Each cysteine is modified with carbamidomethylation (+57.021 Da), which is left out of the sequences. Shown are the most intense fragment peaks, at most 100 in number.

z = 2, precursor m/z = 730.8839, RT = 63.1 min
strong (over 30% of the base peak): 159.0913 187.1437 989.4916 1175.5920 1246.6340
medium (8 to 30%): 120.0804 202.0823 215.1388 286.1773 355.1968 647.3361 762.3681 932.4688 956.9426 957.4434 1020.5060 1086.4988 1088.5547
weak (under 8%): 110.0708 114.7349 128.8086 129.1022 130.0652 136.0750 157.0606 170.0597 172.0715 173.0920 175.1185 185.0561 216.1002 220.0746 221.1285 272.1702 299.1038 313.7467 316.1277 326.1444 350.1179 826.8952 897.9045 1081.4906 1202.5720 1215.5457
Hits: {"TLASVGGIDTEEIR": "high"}
Monoisotopic mass: 1459.7518 Da; Intensity explained: 57%; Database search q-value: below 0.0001; Source protein: Phosphatidylserine decarboxylase proenzyme, mitochondrial (TGME49_225550, S8F0R8); Location: 160-173; Protein's organism: Toxoplasma gondii
Matched peaks: 175.1185 -> y1, 187.1437 -> a2, 215.1388 -> b2, 286.1773 -> b3, 355.1968 -> b4-H2O, 647.3361 -> y5, 762.3681 -> y6, 932.4688 -> y8, 989.4916 -> y9, 1088.5547 -> y10, 1175.5920 -> y11, 1246.6340 -> y12

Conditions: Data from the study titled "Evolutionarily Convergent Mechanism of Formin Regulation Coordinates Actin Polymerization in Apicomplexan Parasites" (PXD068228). Species: Toxoplasma gondii ME49. Experimental condition: strain: ME49; extract: in-gel tryptic digest. Protein digestion was performed with trypsin. What were the spectra measured on? Orbitrap Eclipse.